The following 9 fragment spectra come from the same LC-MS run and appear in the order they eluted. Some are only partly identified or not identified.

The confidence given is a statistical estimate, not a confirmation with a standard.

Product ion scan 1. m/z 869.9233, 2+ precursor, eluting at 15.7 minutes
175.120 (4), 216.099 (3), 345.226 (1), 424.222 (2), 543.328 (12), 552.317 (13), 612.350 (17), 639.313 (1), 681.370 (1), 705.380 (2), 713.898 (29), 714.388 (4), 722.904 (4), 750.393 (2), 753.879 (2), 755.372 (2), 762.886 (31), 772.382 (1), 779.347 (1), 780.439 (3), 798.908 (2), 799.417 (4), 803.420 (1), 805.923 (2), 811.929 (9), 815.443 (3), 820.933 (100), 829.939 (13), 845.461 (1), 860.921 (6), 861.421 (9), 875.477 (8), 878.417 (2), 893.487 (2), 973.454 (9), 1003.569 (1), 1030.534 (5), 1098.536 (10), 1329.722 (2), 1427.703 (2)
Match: AASPYSQRPAS[Phospho]PTAVR
How sure: 90%
Lower-ranked matches: none in contention
Calculated mass: 1737.8199 Da; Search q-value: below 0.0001; Source protein: Plakophilin-4 (Pkp4, Q68FH0); Protein positions: 270-285; Order not fixed by the main ion series: A1-S3, P4-R8, P9-S11, P12-T13, A14-V15
Fragment ions:
175.120  y1
216.099  int(SQ)
345.226  y3
543.328  y5
612.350  y6-H3PO4
755.372  y13 2+
780.439  y8-H3PO4
820.933  precursor-H3PO4 2+
860.921  precursor-H2O 2+
861.421  b8
878.417  y8
1098.536  b11-H3PO4

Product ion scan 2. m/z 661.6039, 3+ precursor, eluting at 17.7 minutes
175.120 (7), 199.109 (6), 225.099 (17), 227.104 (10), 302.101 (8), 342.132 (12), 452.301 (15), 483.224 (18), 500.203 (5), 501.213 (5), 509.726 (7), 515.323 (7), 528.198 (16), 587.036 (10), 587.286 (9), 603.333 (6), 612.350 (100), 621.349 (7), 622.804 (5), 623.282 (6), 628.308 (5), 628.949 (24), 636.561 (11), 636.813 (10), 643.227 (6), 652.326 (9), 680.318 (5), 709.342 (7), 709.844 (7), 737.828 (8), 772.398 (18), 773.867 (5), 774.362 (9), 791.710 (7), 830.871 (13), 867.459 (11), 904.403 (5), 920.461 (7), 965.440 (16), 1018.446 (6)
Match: SHWDDGTNDS[Phospho]DLEKGAR
How sure: 70%
Lower-ranked matches: SHWDDGT[Phospho]NDSDLEKGAR [20%]
Localization is not certain.
Source protein: Microtubule-associated protein 1A (Map1a, Q9QYR6); Protein positions: 2073-2089
Fragment ions (best match):
175.120  y1
225.099  b2
622.804  y12-H3PO4 2+
628.949  precursor-H3PO4 3+
680.318  y13-H3PO4 2+
737.828  y14-H3PO4 2+
830.871  y15-H3PO4 2+

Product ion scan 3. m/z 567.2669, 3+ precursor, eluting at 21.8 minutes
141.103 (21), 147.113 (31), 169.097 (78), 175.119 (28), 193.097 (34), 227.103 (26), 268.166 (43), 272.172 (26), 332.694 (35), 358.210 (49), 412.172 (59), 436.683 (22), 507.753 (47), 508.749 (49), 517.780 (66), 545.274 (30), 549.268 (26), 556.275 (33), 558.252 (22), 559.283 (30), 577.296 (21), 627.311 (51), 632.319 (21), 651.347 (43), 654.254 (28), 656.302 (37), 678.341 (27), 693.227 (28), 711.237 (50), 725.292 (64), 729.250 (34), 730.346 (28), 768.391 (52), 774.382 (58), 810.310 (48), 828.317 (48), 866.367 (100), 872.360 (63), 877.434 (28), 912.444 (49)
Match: VPASPAGAPEPS[Phospho]PGETR
How sure: 90%
Lower-ranked matches: none in contention
Calculated mass: 1698.7614 Da; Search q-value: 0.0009; Source protein: Transmembrane 217, retrotransposed (Tmem271rt, A0A1Y7VLQ2); Protein positions: 92-108; Order not fixed by the main ion series: V1-A3, S4-A8, P9-E10, P11-S12, P13-T16
Fragment ions:
175.119  y1
268.166  b3
412.172  y7 2+
559.283  y5
651.347  b8
877.434  b10

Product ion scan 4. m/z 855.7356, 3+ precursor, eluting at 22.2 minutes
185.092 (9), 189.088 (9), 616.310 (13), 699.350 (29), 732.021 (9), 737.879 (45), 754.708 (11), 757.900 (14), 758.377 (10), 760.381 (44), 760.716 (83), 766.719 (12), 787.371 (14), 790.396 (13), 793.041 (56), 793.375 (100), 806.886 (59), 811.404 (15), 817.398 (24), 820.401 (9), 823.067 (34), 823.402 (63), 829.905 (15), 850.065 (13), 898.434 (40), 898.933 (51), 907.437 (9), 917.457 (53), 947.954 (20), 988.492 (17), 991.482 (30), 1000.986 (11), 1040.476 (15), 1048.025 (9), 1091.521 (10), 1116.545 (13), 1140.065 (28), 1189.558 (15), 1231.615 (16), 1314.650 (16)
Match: STPSLSVHS[Phospho]DSRPPSSTYQQAPR
How sure: 90%
Lower-ranked matches: none in contention
Calculated mass: 2564.1657 Da; Source protein: Actin-binding LIM protein 2 (Ablim2, Q8BL65); Protein positions: 397-419; Order not fixed by the main ion series: S1-T2, P3-L5, S6-D10, S11-R12, P13-R23
Fragment ions:
189.088  b2
616.310  y11 2+
737.879  y13 2+
793.041  y21 3+
793.375  y21 3+ iso1
823.067  precursor-H3PO4 3+
823.402  precursor-H3PO4 3+ iso1
829.905  y15-H3PO4 2+
850.065  precursor-NH3 3+
898.434  y16-H3PO4 2+
898.933  y16-H3PO4 2+ iso1
991.482  y18-H3PO4 2+
1040.476  y18 2+
1048.025  y19-H3PO4 2+
1116.545  y10-H2O
1140.065  y21-H3PO4 2+
1231.615  y11

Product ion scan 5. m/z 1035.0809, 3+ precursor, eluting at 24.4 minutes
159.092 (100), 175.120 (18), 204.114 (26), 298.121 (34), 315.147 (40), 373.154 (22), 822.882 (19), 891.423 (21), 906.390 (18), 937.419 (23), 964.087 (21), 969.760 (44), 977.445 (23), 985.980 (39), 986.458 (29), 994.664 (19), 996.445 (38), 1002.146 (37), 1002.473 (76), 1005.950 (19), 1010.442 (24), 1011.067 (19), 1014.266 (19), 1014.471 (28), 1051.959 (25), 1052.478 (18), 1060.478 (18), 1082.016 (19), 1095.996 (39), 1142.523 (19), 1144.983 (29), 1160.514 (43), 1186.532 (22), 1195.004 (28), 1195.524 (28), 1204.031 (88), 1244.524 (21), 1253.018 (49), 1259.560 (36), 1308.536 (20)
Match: GEWQSEAQDTMKTGS[Phospho]S[Phospho]TNNNEEEKSR
How sure: 15%
Lower-ranked matches: GEWQSEAQDTMKT[Phospho]GSS[Phospho]TNNNEEEKSR [10%]; GEWQSEAQDTMKTGSS[Phospho]T[Phospho]NNNEEEKSR [5%]; GEWQSEAQDTMKT[Phospho]GS[Phospho]STNNNEEEKSR [5%]
Localization is not certain.
Fragment ions (best match):
159.092  Imm-W
175.120  y1
373.154  b3
891.423  y7
1144.983  y20-H3PO4 2+
1253.018  y22-H3PO4 2+

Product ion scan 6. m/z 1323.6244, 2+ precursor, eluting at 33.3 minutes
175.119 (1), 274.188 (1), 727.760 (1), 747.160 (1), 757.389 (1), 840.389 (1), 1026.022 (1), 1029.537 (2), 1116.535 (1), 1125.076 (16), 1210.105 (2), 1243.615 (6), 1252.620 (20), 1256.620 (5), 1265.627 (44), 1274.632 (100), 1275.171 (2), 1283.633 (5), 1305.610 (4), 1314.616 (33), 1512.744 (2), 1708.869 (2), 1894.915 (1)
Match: ETS[Phospho]PTRGEPVPAWEGKSPEQEVR
How sure: 85%
Lower-ranked matches: none in contention
Calculated mass: 2645.2123 Da; Source protein: Microtubule-associated protein 1A (Map1a, Q9QYR6); Protein positions: 1632-1654; Order not fixed by the main ion series: E1-S3, P4-T5, G7-E8, P9-V10, P11-E14, G15-S17, P18-E21
Fragment ions:
175.119  y1
274.188  y2
757.389  y6
840.389  b8-H3PO4
1026.022  y18 2+
1029.537  y9
1125.076  y20 2+
1210.105  y22-H3PO4 2+
1274.632  precursor-H3PO4 2+
1314.616  precursor-H2O 2+
1512.744  y13
1708.869  y15
1894.915  y17

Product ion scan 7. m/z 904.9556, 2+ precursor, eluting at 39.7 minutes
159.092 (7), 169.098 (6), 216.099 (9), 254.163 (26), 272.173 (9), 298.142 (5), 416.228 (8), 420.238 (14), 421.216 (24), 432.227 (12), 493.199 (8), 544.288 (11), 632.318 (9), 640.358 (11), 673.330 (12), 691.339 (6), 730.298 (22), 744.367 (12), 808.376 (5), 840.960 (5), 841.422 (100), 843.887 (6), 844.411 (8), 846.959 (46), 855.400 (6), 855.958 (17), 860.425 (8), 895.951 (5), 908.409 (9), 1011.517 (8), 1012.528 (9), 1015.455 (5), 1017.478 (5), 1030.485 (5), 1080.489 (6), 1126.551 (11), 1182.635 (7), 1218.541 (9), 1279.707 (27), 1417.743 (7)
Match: KFSS[Phospho]PPPLAIGTSSPSR
How sure: 55%
Lower-ranked matches: KFS[Phospho]SPPPLAIGTSSPSR [5%]
Localization is not certain.
Fragment ions (best match):
432.227  b4-H3PO4
640.358  y13 2+
673.330  y7-H2O
691.339  y7
855.958  precursor-H3PO4 2+
895.951  precursor-H2O 2+
1182.635  y12
1279.707  y13

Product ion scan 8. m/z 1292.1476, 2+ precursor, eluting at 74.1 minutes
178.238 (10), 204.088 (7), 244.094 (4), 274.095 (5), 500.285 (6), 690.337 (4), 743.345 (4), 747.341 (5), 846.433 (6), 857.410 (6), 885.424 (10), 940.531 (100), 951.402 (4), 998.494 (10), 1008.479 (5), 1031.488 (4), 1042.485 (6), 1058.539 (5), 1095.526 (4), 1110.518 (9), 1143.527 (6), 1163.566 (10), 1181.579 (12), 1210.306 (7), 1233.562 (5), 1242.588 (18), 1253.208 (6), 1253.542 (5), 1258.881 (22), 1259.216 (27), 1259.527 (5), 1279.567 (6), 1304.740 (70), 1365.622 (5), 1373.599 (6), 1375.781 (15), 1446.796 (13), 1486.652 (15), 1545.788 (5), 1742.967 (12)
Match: S[Phospho]VATGPM[Oxidation]TPQAAAPPAVPPVFPEVR
How sure: 45%
Lower-ranked matches: SVATGPM[Oxidation]T[Phospho]PQAAAPPAVPPVFPEVR [35%]; SVAT[Phospho]GPM[Oxidation]TPQAAAPPAVPPVFPEVR [10%]
Localization is not certain.
Source protein: G protein-regulated inducer of neurite outgrowth 1 (Gprin1, Q3UNH4); Protein positions: 788-812
Fragment ions (best match):
500.285  y4
743.345  b8-H3PO4
940.531  y8
1304.740  y12
1375.781  y13
1545.788  b17-H3PO4
1742.967  y17

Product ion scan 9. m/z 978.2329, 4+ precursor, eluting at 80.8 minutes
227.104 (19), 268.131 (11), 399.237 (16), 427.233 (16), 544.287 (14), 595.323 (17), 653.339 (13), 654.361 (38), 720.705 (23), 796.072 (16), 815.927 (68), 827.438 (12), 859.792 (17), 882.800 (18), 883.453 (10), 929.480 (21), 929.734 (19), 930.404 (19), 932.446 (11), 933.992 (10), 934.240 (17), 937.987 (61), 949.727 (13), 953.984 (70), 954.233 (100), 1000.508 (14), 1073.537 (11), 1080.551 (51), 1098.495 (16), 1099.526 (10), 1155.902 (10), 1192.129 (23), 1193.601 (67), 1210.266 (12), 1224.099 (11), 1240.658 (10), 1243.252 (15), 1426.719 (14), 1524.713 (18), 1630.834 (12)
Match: AGQGIPAPPEAS[Phospho]PTAVPEPSTPFPPVLASGMSHPPPTSR
How sure: 55%
Lower-ranked matches: none in contention
Fragment ions:
227.104  int(PE)
399.237  a5
427.233  b5
544.287  y16 3+
595.323  b7
654.361  y6
720.705  y21 3+
796.072  y23 3+
815.927  y16 2+
929.480  y18-NH3 2+
937.987  y18 2+
1080.551  y21 2+
1193.601  y23 2+
1524.713  b16
1630.834  y16

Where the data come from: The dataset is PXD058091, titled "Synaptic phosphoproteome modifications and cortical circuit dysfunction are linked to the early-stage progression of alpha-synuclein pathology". Species: Mus musculus. Proteolytic enzyme: trypsin. Spectra were acquired by HCD fragmentation; the instrument was Orbitrap Fusion Lumos.